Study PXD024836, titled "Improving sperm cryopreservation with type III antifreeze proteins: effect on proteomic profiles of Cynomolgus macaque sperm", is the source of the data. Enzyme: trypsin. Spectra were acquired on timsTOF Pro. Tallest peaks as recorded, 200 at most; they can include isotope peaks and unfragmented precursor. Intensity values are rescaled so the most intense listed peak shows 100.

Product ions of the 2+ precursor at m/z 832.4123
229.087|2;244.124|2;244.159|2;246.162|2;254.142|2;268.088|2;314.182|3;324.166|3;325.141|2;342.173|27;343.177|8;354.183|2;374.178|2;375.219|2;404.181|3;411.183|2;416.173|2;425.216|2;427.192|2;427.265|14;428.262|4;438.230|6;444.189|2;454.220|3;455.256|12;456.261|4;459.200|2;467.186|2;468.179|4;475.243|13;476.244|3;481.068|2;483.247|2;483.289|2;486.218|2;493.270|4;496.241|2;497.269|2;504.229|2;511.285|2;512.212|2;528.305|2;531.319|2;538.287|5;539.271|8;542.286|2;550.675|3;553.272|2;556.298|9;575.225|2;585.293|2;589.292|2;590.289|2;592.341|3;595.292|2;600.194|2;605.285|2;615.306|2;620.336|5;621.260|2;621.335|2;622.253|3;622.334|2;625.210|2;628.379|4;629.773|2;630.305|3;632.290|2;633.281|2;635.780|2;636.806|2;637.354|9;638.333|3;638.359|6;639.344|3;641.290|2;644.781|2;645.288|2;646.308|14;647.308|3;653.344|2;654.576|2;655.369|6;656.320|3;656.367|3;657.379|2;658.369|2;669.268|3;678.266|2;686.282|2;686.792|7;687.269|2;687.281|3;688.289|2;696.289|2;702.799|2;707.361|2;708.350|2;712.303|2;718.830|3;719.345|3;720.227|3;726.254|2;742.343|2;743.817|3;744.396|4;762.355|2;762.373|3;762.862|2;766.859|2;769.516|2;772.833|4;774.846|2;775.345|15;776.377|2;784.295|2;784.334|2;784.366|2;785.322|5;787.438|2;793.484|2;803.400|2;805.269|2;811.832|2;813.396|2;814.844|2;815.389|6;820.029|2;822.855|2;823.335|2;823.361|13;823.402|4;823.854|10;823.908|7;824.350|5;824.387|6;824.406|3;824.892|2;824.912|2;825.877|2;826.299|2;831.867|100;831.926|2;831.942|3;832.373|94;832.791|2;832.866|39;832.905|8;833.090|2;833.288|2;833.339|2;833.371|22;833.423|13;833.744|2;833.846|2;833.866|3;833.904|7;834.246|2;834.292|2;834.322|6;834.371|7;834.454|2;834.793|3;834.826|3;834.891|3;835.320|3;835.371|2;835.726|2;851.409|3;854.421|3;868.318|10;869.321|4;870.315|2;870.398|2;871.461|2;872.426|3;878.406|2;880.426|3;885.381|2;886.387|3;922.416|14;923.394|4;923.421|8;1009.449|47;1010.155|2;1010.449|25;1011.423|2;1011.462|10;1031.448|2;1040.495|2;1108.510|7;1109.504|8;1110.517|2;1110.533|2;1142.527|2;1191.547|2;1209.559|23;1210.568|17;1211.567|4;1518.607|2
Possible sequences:
1. INNITVSFEGNPSGSK, 0.99
Calculated monoisotopic mass: 1662.8213 Da
Explained intensity: 33%
Cleavages seen: 9 of 15
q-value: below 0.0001
Ion assignments: y(5) = 475.24 | y(6) = 589.29 | y(7) = 646.31 | y(8) = 775.35 | y(9) = 922.42 | y(10) = 1009.45 | y(11) = 1108.51 | y(12) = 1209.56 | y(12)²⁺ = 605.29 | b(3) = 342.17 | b(4) = 455.26 | b(5) = 556.30 | b(6) = 655.37 | y(12)-H2O = 1191.55 | y(15)-H2O²⁺ = 766.86 | b(3)-H2O = 324.17 | b(3)-NH3 = 325.14 | b(4)-NH3 = 438.23 | b(5)-H2O = 538.29 | b(5)-NH3 = 539.27 | b(6)-H2O = 637.35 | b(6)-NH3 = 638.33 | b(8)-H2O = 871.46 | b(8)-NH3 = 872.43 | a(3) = 314.18 | a(5) = 528.31 | precursor-H2O²⁺ = 823.40 | b(3) 13C = 343.18 | b(4) 13C = 456.26 | y(5) 13C = 476.24 | b(6)-H2O 13C = 638.36 | y(7) 13C = 647.31 | b(6) 13C = 656.37 | precursor-H2O²⁺ 13C = 823.91 | precursor-H2O²⁺ 13C2 = 824.41 | precursor-H2O²⁺ 13C3 = 824.91 | y(9) 13C = 923.42 | y(10) 13C = 1010.45 | y(11) 13C = 1109.50 | y(11) 13C2 = 1110.52 | y(12) 13C = 1210.57 | y(12) 13C2 = 1211.57